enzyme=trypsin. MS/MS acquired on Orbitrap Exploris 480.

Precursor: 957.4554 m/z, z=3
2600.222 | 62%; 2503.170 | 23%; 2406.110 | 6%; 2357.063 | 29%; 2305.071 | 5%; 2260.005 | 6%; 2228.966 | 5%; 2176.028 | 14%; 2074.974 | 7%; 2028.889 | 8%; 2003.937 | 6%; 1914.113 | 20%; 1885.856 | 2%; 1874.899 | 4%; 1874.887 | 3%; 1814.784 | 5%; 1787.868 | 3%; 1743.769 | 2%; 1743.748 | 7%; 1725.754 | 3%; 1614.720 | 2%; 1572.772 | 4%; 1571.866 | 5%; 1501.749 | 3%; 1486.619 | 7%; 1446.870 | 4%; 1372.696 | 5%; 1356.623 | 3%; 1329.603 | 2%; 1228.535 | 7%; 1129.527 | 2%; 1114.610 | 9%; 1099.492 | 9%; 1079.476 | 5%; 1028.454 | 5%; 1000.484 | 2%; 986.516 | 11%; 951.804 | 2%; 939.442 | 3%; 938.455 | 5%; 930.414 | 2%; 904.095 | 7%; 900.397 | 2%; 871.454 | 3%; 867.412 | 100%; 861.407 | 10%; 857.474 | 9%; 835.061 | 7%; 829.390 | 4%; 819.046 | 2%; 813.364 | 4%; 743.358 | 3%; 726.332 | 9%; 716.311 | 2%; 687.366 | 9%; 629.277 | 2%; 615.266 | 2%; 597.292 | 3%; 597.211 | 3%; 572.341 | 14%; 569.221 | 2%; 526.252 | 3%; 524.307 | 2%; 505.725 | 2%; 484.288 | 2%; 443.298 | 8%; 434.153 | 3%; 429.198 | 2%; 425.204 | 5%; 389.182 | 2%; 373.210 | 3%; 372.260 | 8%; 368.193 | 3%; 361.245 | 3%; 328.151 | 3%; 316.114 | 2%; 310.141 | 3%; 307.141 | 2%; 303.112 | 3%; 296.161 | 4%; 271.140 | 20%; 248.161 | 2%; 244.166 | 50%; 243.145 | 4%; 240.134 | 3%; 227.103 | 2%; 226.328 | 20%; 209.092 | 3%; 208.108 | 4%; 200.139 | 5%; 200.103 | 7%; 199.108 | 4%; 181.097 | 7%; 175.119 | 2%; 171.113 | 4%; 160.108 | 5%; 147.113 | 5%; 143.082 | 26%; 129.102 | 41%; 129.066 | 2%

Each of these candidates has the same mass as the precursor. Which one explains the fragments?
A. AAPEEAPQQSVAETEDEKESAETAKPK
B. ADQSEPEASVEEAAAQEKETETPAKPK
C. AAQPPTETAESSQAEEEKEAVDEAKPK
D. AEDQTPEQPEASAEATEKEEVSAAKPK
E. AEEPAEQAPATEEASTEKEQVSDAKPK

Answer: C

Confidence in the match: confident
Annotated peaks: 147.113 -> y1; 244.166 -> y2; 372.260 -> y3; 443.298 -> y4; 572.341 -> y5; 687.366 -> y6; 857.474 -> y8; 986.516 -> y9; 1114.610 -> y10; 1372.696 -> y12; 1501.749 -> y13; 1572.772 -> y14; 1787.868 -> y16; 1874.899 -> y17; 2003.937 -> y18; 2074.974 -> y19; 2176.028 -> y20; 2305.071 -> y21; 2406.110 -> y22; 2503.170 -> y23; 2600.222 -> y24; 867.412 -> y24(3+); 143.082 -> b2; 271.140 -> b3; 368.193 -> b4; 129.102 -> y1-H2O; 243.145 -> a3; 171.113 -> int AV; 181.097 -> int PT-H2O; 199.108 -> int PT; 200.103 -> int AQ; 200.139 -> int AK; 296.161 -> int PPT; 310.141 -> int PTE-H2O; 316.114 -> int DEA; 328.151 -> int PTE; 425.204 -> int PPTE; 429.198 -> int PTET; 526.252 -> int PPTET; 597.292 -> int PPTETA; 629.277 -> int PTETAE